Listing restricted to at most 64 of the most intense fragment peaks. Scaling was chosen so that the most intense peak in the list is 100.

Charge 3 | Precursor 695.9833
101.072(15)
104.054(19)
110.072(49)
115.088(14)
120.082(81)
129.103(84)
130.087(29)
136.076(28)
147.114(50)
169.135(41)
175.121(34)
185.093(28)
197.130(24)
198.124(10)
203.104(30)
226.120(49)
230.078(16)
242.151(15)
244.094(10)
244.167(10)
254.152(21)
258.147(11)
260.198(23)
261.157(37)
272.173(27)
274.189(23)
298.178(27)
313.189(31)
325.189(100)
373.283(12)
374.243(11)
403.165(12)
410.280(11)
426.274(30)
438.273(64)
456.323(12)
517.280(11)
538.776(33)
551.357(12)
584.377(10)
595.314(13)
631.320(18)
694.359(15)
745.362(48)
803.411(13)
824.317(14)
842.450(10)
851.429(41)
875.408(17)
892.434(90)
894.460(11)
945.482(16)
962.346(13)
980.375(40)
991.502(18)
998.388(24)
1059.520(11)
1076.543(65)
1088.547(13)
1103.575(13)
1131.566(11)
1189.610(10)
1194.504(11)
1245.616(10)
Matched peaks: y1 (175.121); y2 (274.189); y4 (517.280); y5 (631.320); y6 (745.362); y7 (892.434); y8 (991.502); y9 (1088.547); b2 (230.078); b7 (824.317); b9 (998.388); b11 (1194.504); y7-17 (875.408); b9-18 (980.375); imm. H (110.072); imm. F (120.082)
Proposed sequence: DNIDHNDSSPVFNNNEVR [0.99]
PTMs: none
Molecular formula: C85H128N28O34
Bonds covered: 10 of 17
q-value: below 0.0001
Taxon: Candida albicans
Neutral mass: 2084.928 Da
Stretches of unproven order: D1-N2, I3-D7, N15-E16

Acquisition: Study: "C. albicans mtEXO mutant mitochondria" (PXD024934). The sample was sourced from Candida albicans. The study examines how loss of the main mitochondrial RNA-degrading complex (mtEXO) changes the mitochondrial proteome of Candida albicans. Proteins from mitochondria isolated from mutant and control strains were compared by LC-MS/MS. Digestion of the proteins employed trypsin. The spectra come from LTQ Orbitrap Elite, and fragmentation was by HCD.